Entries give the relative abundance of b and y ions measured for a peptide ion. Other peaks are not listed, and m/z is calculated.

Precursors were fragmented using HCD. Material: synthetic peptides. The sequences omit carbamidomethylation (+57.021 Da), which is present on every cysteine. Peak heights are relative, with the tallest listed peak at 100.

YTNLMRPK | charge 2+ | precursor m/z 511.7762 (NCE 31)
244.166=10 <y2>,265.118=23 <b2>,322.699=2 <y5^2>,
379.161=11 <b3>,379.721=12 <y6^2>,400.267=11 <y3>,
430.245=23 <y7^2>,492.245=3 <b4>,531.307=45 <y4>,
644.391=32 <y5>,758.434=100 <y6>,779.387=7 <b6>,
859.482=37 <y7>

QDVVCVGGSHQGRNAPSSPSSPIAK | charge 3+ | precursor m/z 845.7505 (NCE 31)
147.113=21 <y1>,218.150=21 <y2>,244.093=50 <b2>,
343.161=71 <b3>,428.287=36 <y4>,442.230=14 <b4>,
684.865=14 <y14^2>,699.404=29 <y7>,817.424=21 <y16^2>,
889.451=21 <y18^2>,917.961=100 <y19^2>,967.496=36 <y20^2>,
970.520=21 <y10>,1047.511=86 <y21^2>,1097.045=36 <y22^2>,
1146.579=7 <y23^2>

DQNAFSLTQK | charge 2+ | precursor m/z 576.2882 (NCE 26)
147.113=13 <y1>,244.093=91 <b2>,275.171=9 <y2>,
358.136=35 <b3>,376.219=28 <y3>,429.173=36 <b4>,
454.745=1 <y8^2>,489.303=12 <y4>,576.335=85 <y5>,
723.404=86 <y6>,776.357=1 <b7>,794.441=48 <y7>,
877.405=1 <b8>,908.484=100 <y8>

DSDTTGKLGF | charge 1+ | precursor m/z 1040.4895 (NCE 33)
203.066=7 <b2>,318.093=11 <b3>,336.192=7 <y3>,
419.141=28 <b4>,464.287=27 <y4>,520.189=13 <b5>,
521.308=32 <y5>,577.210=21 <b6>,622.356=10 <y6>,
705.305=22 <b7>,723.404=11 <y7>,818.389=100 <b8>,
875.411=23 <b9>,925.463=8 <y9>

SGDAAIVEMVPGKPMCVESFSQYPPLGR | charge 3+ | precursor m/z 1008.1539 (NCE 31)
175.119=27 <y1>,232.140=10 <y2>,260.088=35 <b3>,
331.125=10 <b4>,402.162=75 <b5>,442.277=10 <y4>,
515.246=27 <b6>,539.330=88 <y5>,702.393=38 <y6>,
743.357=20 <b8>,830.452=12 <y7>,874.398=8 <b9>,
917.484=27 <y8>,973.466=7 <b10>,976.971=8 <y17^2>,
1025.498=100 <y18^2>,1064.552=10 <y9>,1070.519=8 <b11>,
1075.032=10 <y19^2>,1151.584=30 <y10>,1280.627=30 <y11>,
1379.695=10 <y12>,1767.819=28 <y15>

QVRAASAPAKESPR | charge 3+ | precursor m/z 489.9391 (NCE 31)
175.119=12 <y1>,263.658=1 <b5^2>,272.172=6 <y2>,
307.174=6 <b6^2>,308.674=17 <y5^2>,342.693=9 <b7^2>,
344.193=3 <y6^2>,359.204=25 <y3>,391.219=5 <b8^2>,
392.719=93 <y7^2>,428.238=6 <y8^2>,471.754=2 <y9^2>,
488.246=71 <y4>,507.272=3 <y10^2>,526.310=4 <b5>,
542.791=2 <y11^2>,555.307=8 <b11^2>,613.342=28 <b6>,
616.341=45 <y5>,620.841=2 <y12^2>,670.376=3 <y13^2>,
684.379=100 <b7>,687.378=41 <y6>,784.431=30 <y7>,
852.469=24 <b9>

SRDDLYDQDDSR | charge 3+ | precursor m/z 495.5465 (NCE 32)
175.119=5 <y1>,237.601=2 <b4^2>,244.140=3 <b2>,
262.151=54 <y2>,310.635=2 <y5^2>,359.167=3 <b3>,
377.178=20 <y3>,433.188=1 <b7^2>,474.194=83 <b4>,
492.205=32 <y4>,587.278=100 <b5>,620.263=29 <y5>,
735.290=36 <y6>,750.342=21 <b6>,865.369=12 <b7>,
898.354=4 <y7>

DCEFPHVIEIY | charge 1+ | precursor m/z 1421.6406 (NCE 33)
276.065=11 <b2>,405.107=30 <b3>,552.176=15 <b4>,
649.229=10 <b5>,773.419=4 <y6>,786.288=100 <b6>,
870.472=20 <y7>,885.356=70 <b7>,998.440=36 <b8>,
1017.540=3 <y8>,1127.483=35 <b9>,1240.567=13 <b10>,
1306.614=2 <y10>